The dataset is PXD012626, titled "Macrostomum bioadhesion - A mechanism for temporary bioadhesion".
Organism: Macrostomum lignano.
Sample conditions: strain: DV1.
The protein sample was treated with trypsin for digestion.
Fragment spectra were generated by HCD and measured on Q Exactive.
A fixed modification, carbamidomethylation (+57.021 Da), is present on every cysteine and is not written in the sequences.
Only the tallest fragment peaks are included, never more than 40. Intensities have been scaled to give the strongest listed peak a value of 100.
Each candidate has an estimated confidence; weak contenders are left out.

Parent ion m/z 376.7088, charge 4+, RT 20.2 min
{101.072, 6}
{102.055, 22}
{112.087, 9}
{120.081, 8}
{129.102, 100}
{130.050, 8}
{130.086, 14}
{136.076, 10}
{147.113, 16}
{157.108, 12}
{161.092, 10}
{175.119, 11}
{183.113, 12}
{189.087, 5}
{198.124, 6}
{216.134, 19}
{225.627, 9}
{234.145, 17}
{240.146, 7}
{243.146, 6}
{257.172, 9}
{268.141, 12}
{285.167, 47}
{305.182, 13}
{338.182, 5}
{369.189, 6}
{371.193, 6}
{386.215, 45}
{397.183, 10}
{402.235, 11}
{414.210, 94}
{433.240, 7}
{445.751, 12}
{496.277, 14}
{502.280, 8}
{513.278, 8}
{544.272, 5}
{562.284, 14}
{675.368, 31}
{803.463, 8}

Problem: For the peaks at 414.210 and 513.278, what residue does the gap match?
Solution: It works out to 99.068, which fits valine (V) (residue mass 99.068).

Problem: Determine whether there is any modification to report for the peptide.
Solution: No, there is none to report.

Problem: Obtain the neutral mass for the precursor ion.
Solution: 1502.806 Da, obtained as 4 × (m/z − 1.00728).

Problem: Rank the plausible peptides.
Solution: RQEVTSKLEQASK
How sure: 99%

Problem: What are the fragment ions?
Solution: 101.072 immonium Q, 102.055 immonium E, 112.087 immonium R-NH3, 129.102 y1-H2O, 130.086 y1-NH3, 147.113 y1, 161.092 TS-CO internal, 189.087 TS internal, 216.134 y2-H2O, 234.145 y2, 257.172 a2, 268.141 b2-NH3, 285.167 b2, 305.182 y3, 371.193 LEQ internal, 386.215 a3, 397.183 b3-NH3, 402.235 y7 2+, 414.210 b3, 433.240 y4, 445.751 y8 2+, 496.277 y9 2+, 513.278 b4, 544.272 y5-H2O, 562.284 y5, 675.368 y6, 803.463 y7

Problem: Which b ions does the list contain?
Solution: b2, b3 and b4.

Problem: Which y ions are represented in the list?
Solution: y1, y2, y3, y4, y5, y6, y7, y8 and y9.